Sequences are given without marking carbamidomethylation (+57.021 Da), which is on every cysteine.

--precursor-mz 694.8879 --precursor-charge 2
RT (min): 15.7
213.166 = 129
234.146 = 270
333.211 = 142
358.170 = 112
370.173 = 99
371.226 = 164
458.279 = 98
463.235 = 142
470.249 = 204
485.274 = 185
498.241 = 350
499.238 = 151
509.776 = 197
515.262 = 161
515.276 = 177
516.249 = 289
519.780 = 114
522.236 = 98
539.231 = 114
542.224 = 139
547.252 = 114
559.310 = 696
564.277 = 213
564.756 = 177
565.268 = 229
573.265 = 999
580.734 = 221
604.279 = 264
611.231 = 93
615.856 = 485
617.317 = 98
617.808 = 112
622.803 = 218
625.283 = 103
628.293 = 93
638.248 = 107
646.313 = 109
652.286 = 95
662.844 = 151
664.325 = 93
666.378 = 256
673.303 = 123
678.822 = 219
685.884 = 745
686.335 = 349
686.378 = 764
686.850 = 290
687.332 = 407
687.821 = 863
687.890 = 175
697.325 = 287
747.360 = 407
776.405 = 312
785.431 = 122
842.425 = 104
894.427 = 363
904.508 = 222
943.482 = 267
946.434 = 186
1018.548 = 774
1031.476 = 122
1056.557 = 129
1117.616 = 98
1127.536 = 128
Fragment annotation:
y9: 1018.548
prec-NH3(2+): 686.378
prec-H2O(2+): 685.884
y10(2+): 559.310
y11(2+): 615.856
y7: 776.405
y2: 234.146
b9: 943.482
y12(2+): 666.378
y8: 904.508
y9(2+): 509.776
b5: 485.274
b4: 371.226
y3: 333.211
b9-H2O(2+): 463.235
b10: 1056.557
b10-H2O(2+): 519.780
internal-NKD: 358.170
b8: 842.425
y10: 1117.616
Peptide call: GTIVNKDNTLVSK
ID confidence: secure, 99%
Mods: none
Mass error: -4.2 ppm
Share of listed intensity explained: 39%
Cleavages seen: 10 of 12
Precursor neutral mass: 1387.761 Da
Residues whose order the peaks leave open: D7-N8, S12-K13

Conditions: Biological source: Flavobacterium sp. F52. Experimental condition: material: whole cells; medium: minimal A medium with glucose. Proteins were subjected to digestion with trypsin. The peptides were measured on Orbitrap Fusion.